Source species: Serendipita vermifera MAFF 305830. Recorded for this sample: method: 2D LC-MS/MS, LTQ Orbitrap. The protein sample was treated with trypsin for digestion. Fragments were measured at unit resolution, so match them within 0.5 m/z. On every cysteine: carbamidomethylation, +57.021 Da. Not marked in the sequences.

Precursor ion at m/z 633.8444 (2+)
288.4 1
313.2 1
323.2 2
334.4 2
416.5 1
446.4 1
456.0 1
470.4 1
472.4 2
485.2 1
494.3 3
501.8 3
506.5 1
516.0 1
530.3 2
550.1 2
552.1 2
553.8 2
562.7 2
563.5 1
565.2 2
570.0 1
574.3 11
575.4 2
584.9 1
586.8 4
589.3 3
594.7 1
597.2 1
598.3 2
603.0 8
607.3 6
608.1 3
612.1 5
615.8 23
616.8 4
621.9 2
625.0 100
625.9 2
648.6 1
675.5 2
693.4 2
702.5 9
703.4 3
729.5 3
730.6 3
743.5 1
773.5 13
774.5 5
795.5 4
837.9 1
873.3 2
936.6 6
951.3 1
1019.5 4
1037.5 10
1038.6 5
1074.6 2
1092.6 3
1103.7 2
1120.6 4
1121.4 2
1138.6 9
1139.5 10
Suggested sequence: KTTYAQSAQIR - almost certain, 99%
Molecular formula: C54H91N17O18 | Monoisotopic mass: 1265.6728 Da | Bonds covered: 7 of 10 | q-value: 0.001 | Organism: Serendipita vermifera | Neutral mass: 1265.674 Da | Order taken from the database: S7-I10
Marked peaks: b4 (494.3); b5 (565.2); y5 (574.3); y5 isotope (575.4); precursor-H2O(2+) (625.0); b6-H2O (675.5); b6 (693.4); y6 (702.5); y6 isotope (703.4); y7 (773.5); y7 isotope (774.5); y8 (936.6); y9-H2O (1019.5); y9 (1037.5); y9 isotope (1038.6); b10 (1092.6); y10-H2O (1120.6); y10 (1138.6)